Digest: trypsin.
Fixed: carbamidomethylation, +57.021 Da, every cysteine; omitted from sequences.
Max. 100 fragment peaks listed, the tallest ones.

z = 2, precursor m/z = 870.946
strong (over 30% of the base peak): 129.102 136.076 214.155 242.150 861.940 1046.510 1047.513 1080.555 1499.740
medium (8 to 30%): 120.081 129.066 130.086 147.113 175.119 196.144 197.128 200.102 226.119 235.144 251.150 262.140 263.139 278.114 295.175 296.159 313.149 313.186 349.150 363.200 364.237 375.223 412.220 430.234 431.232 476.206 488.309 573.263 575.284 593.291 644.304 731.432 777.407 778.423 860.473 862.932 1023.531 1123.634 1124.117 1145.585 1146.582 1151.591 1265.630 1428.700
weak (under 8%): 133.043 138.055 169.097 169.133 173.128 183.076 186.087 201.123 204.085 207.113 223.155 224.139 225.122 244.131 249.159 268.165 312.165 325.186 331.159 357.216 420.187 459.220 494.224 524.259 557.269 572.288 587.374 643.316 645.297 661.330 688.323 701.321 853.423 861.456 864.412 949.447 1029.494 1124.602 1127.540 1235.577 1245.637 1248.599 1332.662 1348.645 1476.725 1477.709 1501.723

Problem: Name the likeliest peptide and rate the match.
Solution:
- QIAYNAGYEGSVIIDK (prob. 0.99)

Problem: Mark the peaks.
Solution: 147.113 y1, 262.140 y2, 375.223 y3, 488.309 y4, 587.374 y5, 731.432 y7, 860.473 y8, 1023.531 y9, 1080.555 y10, 1151.591 y11, 1265.630 y12, 1428.700 y13, 1499.740 y14, 242.150 b2, 313.186 b3, 661.330 b6, 129.102 y1-H2O, 130.086 y1-NH3, 244.131 y2-H2O, 357.216 y3-H2O, 1248.599 y12-NH3, 224.139 b2-H2O, 225.122 b2-NH3, 295.175 b3-H2O, 296.159 b3-NH3, 459.220 b4-NH3, 572.288 b5-H2O, 573.263 b5-NH3, 643.316 b6-H2O, 644.304 b6-NH3, 701.321 b7-NH3, 1235.577 b12-H2O, 1348.645 b13-H2O, 214.155 a2, 861.940 precursor-H2O^2, 129.066 int AG, 186.087 int NA, 278.114 int YN, 349.150 int AYN, 420.187 int AYNA, 136.076 immonium Y